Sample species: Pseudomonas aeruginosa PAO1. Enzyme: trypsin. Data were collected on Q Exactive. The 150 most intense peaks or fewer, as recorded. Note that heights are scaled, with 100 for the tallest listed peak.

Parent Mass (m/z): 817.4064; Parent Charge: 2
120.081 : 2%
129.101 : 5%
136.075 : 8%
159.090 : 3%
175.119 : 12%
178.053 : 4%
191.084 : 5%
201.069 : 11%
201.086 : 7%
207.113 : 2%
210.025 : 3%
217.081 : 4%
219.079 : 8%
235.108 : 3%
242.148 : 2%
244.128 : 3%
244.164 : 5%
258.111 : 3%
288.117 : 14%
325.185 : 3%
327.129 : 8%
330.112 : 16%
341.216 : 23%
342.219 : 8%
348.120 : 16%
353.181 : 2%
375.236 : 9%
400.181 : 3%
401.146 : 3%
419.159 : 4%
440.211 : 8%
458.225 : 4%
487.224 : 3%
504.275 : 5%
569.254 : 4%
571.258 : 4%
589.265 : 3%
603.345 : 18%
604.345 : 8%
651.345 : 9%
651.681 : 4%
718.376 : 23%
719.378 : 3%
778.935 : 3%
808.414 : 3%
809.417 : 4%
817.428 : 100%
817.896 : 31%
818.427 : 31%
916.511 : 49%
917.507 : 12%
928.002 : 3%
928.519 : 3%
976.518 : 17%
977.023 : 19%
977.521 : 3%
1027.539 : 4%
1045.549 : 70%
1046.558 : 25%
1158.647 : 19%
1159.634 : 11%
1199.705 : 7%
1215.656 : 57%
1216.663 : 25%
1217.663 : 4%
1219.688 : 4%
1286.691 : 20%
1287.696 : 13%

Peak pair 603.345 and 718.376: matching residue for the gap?
A residue mass of 115.027, that of aspartate (D), matches the observed gap of 115.031.

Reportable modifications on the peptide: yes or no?
No, none to report.

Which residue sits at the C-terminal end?
That is arginine (R).

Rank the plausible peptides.
1) MSEAGLEVVDVESLR, firm, 99%

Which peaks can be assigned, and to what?
1045.549 = y9 | 1215.656 = y11 | 916.511 = y8 | 1216.663 = y11 isotope | 1046.558 = y9 isotope | 718.376 = y6 | 1286.691 = y12 | 1158.647 = y10 | 603.345 = y5 | 330.112 = b3-H2O | 348.120 = b3 | 288.117 = int. SEA | 1287.696 = y12 isotope | 917.507 = y8 isotope | 175.119 = y1 | 201.069 = b2-H2O | 375.236 = y3 | 219.079 = b2 | 604.345 = y5 isotope | 201.086 = int. EA | 504.275 = y4 | 191.084 = a2 | 419.159 = b4 | 217.081 = int. SE | 1217.663 = y11 2nd isotope | 571.258 = b6-H2O | 1027.539 = y9-H2O | 589.265 = b6 | 258.111 = int. EAG | 401.146 = b4-H2O | 719.378 = y6 isotope | 242.148 = int. AGL

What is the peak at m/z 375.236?
The signal at m/z 375.236 corresponds to y3, namely the last 3 residues (SLR), charge 1+.

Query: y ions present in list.
y1, y3, y4, y5, y6, y8, y9, y10, y11 and y12.